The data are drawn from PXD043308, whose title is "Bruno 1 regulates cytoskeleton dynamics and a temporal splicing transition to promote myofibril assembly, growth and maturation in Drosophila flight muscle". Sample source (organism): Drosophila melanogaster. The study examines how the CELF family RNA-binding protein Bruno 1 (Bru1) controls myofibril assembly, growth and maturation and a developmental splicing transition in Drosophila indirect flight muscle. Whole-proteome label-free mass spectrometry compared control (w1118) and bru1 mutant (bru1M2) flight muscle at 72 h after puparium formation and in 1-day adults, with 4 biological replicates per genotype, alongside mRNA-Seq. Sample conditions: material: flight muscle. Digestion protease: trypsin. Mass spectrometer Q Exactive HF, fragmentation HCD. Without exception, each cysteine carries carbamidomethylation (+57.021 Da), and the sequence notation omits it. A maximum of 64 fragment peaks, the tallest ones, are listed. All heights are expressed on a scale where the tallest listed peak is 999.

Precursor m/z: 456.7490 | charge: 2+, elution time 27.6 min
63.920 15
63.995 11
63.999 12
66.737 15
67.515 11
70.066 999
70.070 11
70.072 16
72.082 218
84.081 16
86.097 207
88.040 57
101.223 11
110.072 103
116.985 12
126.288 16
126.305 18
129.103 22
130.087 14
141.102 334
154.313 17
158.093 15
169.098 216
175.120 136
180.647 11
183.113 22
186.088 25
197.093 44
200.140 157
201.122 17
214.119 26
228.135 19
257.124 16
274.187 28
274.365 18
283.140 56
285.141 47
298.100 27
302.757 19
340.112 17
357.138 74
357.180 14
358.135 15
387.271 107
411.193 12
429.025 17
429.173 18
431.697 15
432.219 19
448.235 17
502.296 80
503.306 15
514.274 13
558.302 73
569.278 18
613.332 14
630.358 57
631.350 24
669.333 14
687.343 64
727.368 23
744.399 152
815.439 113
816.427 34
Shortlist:
  PANQDIVR | almost certain, 99%
Elemental formula: C38H65N13O13; Intensity explained: 72%; Bonds covered: 7 of 7; Organism: Drosophila melanogaster; Observed mass: 911.483 Da; Residues the ladder does not order: none
Peak annotations: imm(P) 70.066; imm(V) 72.082; imm(L/I) 86.097; imm(D) 88.040; a(2) 141.102; y(1)-NH3 158.093; b(2) 169.098; y(1) 175.120; int. AN 186.088; y(2) 274.187; b(3) 283.140; int. NQD 358.135; y(3) 387.271; b(4) 411.193; int. ANQD 429.173; precursor-NH3(2+) 448.235; y(4) 502.296; y(5)-NH3 613.332; y(5) 630.358; y(6)-NH3 727.368; y(6) 744.399; y(7) 815.439